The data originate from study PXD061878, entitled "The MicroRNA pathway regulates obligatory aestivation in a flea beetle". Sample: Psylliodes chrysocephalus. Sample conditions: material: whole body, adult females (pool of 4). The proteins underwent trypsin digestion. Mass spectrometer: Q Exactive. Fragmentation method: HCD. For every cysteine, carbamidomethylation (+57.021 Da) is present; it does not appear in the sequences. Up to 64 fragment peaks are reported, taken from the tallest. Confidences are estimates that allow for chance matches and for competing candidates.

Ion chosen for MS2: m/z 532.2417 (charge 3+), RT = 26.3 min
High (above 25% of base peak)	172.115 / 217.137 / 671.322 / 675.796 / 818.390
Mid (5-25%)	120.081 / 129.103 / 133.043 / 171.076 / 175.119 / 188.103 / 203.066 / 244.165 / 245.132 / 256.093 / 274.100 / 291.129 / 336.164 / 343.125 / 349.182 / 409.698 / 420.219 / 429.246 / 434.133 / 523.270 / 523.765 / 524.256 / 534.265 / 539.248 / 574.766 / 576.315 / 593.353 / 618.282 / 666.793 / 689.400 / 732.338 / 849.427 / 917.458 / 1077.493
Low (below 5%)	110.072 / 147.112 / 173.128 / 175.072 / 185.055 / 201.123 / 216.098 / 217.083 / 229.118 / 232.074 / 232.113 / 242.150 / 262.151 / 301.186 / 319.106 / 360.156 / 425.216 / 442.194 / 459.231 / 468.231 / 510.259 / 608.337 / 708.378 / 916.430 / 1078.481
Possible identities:
* MIDSACVFHNASSR, near certain, 99%
Modifications: only the fixed ones
Molecular formula: C65H103N21O22S2
Calculated mass: 1593.7028 Da
Mass error: +0.3 ppm
Intensity explained: 68%
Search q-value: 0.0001
Order not fixed by the main ion series: none
Marked peaks:
* 217.14 = a2
* 675.80 = y12++
* 818.39 = y7
* 671.32 = y6
* 618.28 = y11++
* 534.27 = y5
* 917.46 = y8
* 539.25 = y9++
* 732.34 = y13++
* 133.04 = immonium C(cam)
* 245.13 = b2
* 574.77 = y10++
* 175.12 = y1
* 1077.49 = y9
* 420.22 = y4
* 120.08 = immonium F
* 434.13 = internal DSAC
* 409.70 = y7++
* 666.79 = y12-H2O++
* 203.07 = internal DS
* 336.16 = y6++
* 349.18 = y3
* 201.12 = internal ID-CO
* 229.12 = internal ID
* 110.07 = immonium H
* 185.06 = internal DS-H2O
* 459.23 = y8++
* 232.07 = internal AC
* 175.07 = internal SS
* 319.11 = internal SAC
* 360.16 = b3
* 262.15 = y2